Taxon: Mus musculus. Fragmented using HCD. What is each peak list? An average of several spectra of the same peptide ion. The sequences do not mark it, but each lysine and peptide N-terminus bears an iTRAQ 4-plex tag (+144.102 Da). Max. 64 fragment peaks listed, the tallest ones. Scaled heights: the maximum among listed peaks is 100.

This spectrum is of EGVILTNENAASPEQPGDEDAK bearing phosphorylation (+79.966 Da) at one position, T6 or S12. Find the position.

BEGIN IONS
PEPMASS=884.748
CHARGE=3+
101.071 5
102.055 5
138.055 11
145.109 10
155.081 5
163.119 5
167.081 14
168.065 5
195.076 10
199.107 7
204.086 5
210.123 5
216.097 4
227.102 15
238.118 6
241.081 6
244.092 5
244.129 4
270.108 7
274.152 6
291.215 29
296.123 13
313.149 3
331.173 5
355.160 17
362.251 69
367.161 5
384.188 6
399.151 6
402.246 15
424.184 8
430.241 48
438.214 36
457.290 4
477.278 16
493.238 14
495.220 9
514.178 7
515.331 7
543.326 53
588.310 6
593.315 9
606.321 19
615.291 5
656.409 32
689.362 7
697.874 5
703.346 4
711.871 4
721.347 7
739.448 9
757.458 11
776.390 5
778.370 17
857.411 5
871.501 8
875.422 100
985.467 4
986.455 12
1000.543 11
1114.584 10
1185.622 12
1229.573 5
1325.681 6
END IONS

With the modification on S12 there is a fit to b6+ at 757.458, b8+ at 1000.543 and b10+ at 1185.622; with it on T6 there is not. The modification sits at S12, so the peptide is EGVILTNENAAS[Phospho]PEQPGDEDAK.

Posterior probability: 99%
Matched peaks:
875.422  y7+
362.251  y2+
543.326  b4+
430.241  b3+
438.214  y7++
656.409  b5+
291.215  y1+
606.321  y4+
778.370  y6+
355.160  internal PEQ
477.278  y3+
402.246  a3+
227.102  internal PE
493.238  y8-H2O++
1185.622  b10+
986.455  y8-NH3+
1000.543  b8+
757.458  b6+
1114.584  b9+
145.109  whole tag
739.448  b6-H2O+
871.501  b7+
721.347  y5+
514.178  internal PGDED
199.107  internal PE-CO
515.331  a4+
270.108  internal PGD
1325.681  b12-H3PO4+
274.152  b1+
399.151  internal PGDE
588.310  y4-H2O+
102.055  imm. E
857.411  y7-H2O+
331.173  b2+
101.071  imm. Q
155.081  internal PG
244.092  internal NE
615.291  y10++
1229.573  y10+
985.467  y8-H2O+
216.097  internal TN